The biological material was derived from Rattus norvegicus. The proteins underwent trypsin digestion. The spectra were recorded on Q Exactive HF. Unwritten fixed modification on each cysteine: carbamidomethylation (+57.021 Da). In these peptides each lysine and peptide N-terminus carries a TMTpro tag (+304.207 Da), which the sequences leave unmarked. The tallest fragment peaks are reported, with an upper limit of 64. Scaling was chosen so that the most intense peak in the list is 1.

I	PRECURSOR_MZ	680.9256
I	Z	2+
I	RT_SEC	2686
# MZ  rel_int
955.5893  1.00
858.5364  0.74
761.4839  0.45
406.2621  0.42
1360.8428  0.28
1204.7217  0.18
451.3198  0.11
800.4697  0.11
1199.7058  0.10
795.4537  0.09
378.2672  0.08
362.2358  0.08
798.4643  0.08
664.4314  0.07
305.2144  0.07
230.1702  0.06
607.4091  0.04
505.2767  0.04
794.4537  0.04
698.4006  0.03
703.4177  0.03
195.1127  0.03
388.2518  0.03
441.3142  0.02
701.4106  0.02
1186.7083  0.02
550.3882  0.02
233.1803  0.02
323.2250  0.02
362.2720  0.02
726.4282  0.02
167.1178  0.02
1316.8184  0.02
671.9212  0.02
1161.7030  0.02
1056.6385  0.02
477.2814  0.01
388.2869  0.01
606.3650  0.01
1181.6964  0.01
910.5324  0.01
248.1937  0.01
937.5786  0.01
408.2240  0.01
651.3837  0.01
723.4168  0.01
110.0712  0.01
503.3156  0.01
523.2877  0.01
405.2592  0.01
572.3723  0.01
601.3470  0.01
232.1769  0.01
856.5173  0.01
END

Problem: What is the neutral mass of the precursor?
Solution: 1359.837 Da, the result of (m/z minus 1.00728) times 2.

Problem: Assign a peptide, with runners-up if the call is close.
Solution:
1. TPPPGGVK 0.99

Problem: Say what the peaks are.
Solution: [(955.5893, "y7"), (858.5364, "y6"), (761.4839, "y5"), (406.2621, "b1"), (1360.8428, "precursor"), (451.3198, "y1"), (378.2672, "a1"), (664.4314, "y4"), (305.2144, "intact tag"), (607.4091, "y3"), (505.2767, "internal PPPGGV"), (195.1127, "internal PP"), (550.3882, "y2"), (167.1178, "internal PP-CO"), (671.9212, "precursor-H2O++"), (910.5324, "b7"), (408.2240, "internal PPGGV"), (503.3156, "b2"), (572.3723, "a3")]

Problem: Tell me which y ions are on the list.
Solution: y1, y2, y3, y4, y5, y6 and y7.